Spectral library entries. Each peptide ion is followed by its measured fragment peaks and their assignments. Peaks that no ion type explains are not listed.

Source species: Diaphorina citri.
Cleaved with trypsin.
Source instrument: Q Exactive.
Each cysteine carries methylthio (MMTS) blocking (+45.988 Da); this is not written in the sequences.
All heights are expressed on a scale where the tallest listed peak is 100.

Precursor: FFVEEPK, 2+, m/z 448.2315
70.066 6 P immonium
72.081 3 V immonium
84.081 4 K-17 immonium
120.081 100 F immonium
129.102 4 y1-18
147.112 4 y1
244.165 30 y2
267.149 23 a2
295.143 6 b2
355.197 6 y3-18
502.252 6 y4
601.316 11 y5
Est. probability: 99%

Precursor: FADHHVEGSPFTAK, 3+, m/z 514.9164
110.072 17 H immonium
120.081 100 F immonium
129.102 36 y1-18
130.086 13 y1-17
147.113 20 y1
191.118 9 a2
218.151 5 y2
253.093 5 internal DH
319.198 6 y3
346.176 5 internal PFT
563.320 5 y5
605.298 5 y11^2+
698.336 6 y13^2+
935.474 7 y9
Est. probability: 99%

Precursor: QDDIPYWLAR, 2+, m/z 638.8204
101.071 22 a1
136.076 18 Y immonium
175.118 14 y1
226.082 26 b2-18
227.066 18 b2-17
244.092 11 b2
341.109 47 b3-18
342.094 14 b3-17
359.119 29 b3
403.223 12 y6^2+
454.190 16 b4-18
508.768 8 y8-17^2+
517.278 14 y8^2+
545.318 20 y4
629.819 14 precursor-18^2+
630.320 21 precursor-18^2+ 13C
788.407 12 y6-17
805.434 100 y6
918.512 9 y7
1033.547 23 y8
Est. probability: 99%